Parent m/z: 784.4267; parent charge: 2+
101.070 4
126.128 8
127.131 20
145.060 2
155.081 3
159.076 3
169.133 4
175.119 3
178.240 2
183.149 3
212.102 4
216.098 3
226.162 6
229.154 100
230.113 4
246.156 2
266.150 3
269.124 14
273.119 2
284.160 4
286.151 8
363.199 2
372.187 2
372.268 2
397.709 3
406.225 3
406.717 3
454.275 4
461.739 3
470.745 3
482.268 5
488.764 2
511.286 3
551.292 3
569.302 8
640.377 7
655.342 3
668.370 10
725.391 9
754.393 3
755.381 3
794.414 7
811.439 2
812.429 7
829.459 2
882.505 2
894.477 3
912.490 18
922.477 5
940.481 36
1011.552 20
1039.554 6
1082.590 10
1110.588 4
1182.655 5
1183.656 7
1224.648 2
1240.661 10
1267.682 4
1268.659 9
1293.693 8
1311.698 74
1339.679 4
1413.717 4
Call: ERPVSVGSQVATGAPL (0.99)
Formula: C67H114N20O23
Error: +1.5 ppm
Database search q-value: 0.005
Precursor neutral mass: 1566.839 Da
Specificity: one end was not made by the enzyme
Interpreted peaks:
229.154 → y2
286.151 → b2
482.268 → b4
569.302 → b5
668.370 → b6
725.391 → b7
812.429 → b8
406.717 → b8²⁺
940.481 → b9
470.745 → b9²⁺
1039.554 → b10
1110.588 → b11
1268.659 → b13
1339.679 → b14
511.286 → y6-H2O
269.124 → b2-NH3
551.292 → b5-H2O
794.414 → b8-H2O
397.709 → b8-H2O²⁺
922.477 → b9-H2O
461.739 → b9-H2O²⁺
454.275 → a4
640.377 → a6
912.490 → a9
1011.552 → a10
1082.590 → a11
1240.661 → a13
1311.698 → a14
145.060 → GS internal
159.076 → TG internal
212.102 → ATG-H2O internal
216.098 → SQ internal
230.113 → ATG internal
266.150 → PVS-H2O internal
273.119 → GSQ internal
284.160 → PVS internal
372.187 → VGSQ internal
101.070 → imm(Q)

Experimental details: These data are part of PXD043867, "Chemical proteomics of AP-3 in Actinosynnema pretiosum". The analysed material came from Actinosynnema pretiosum. Conditions of this sample: strain: ATCC 31280; material: mycelium cell lysate; genotype: wild type; extract: photoaffinity probe pull-down, streptavidin enrichment; tmt mix: dead-YNE control probe (126) and QG-YNE AP-3 probe (127). The proteins underwent trypsin digestion. Acquisition: HCD on Orbitrap Fusion Lumos.